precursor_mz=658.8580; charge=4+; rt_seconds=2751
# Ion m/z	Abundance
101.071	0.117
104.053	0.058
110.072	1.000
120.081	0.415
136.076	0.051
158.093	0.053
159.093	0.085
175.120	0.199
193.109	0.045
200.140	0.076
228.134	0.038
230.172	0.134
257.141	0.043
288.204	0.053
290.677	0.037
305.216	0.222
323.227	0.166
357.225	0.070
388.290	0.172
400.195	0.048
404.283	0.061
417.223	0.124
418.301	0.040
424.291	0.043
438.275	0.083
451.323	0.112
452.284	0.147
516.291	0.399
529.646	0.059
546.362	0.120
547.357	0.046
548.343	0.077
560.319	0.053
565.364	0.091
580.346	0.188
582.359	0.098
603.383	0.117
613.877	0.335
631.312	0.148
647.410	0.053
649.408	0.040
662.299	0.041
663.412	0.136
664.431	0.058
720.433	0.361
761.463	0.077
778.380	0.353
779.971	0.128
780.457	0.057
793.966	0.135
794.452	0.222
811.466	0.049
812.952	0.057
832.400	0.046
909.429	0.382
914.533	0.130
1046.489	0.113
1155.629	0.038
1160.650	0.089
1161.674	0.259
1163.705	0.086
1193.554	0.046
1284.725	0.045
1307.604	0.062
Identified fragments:
175.12 y1+
417.22 y4+
516.29 y5+
631.31 y6+
778.38 y7+
909.43 y8+
1046.49 y9+
1193.55 y10+
1307.60 y11+
452.28 b1+
580.35 b2+
613.88 b5++
663.41 b6++
720.43 b7++
793.97 b8++
158.09 y1-NH3+
400.20 y4-NH3+
424.29 a1+
200.14 QV-CO internal
228.13 QV internal
548.34 DK[+304.2071] internal
647.41 VDK[+304.2071] internal
101.07 Q immonium
104.05 M immonium
110.07 H immonium
120.08 F immonium
305.22 cleaved tag
Likeliest peptide: [+304.2071]-FQVDK[+304.2071]VNFHMFDVGGQR - 99%
Mods: a TMTpro tag on the N-terminus and a TMTpro tag on K5; Theoretical neutral mass: 2631.3877 Da; Error: +5.8 ppm; Explained intensity: 63%; Backbone bonds with an ion: 12 of 16; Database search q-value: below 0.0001

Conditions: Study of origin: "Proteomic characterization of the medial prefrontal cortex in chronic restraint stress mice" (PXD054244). The specimen is from Mus musculus. The sample: material: medial prefrontal cortex. Enzymatic digestion was performed using trypsin. The measurements were made on Orbitrap Fusion Lumos.